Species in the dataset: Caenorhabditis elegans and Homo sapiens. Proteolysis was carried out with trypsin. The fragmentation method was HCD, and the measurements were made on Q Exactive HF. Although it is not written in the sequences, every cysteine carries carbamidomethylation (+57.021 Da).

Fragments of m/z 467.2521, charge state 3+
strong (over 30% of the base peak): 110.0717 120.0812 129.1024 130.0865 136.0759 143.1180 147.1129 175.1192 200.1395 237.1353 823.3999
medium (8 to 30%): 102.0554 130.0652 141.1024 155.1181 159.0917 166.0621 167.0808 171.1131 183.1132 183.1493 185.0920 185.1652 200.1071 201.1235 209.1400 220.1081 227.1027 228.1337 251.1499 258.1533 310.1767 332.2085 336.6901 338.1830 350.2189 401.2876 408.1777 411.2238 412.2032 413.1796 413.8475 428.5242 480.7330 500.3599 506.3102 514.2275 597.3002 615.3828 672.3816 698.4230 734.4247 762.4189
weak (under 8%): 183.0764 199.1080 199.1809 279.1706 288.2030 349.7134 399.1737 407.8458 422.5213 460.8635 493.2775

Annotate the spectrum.
147.1129 → y1 +K
310.1767 → y2 +Y
411.2238 → y3 +T
597.3002 → y4 +W
823.3999 → y6 +PE
412.2032 → y6^2
480.7330 → y7^2 +H
228.1337 → b2 +NI
129.1024 → y1-H2O
130.0865 → y1-NH3
200.1395 → a2
350.2189 → LVH internal
413.1796 → PEW internal
514.2275 → PEWT internal
102.0554 → imm(E)
110.0717 → imm(H)
136.0759 → imm(Y)
159.0917 → imm(W)

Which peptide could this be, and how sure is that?
NILVHPEWTYK
Estimated confidence: secure, 99%

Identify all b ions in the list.
b2.

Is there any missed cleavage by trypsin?
Missed sites: 0.

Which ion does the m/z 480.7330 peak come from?
m/z 480.7330 is due to y7^2, that is, the last 7 residues (HPEWTYK), charge 2+.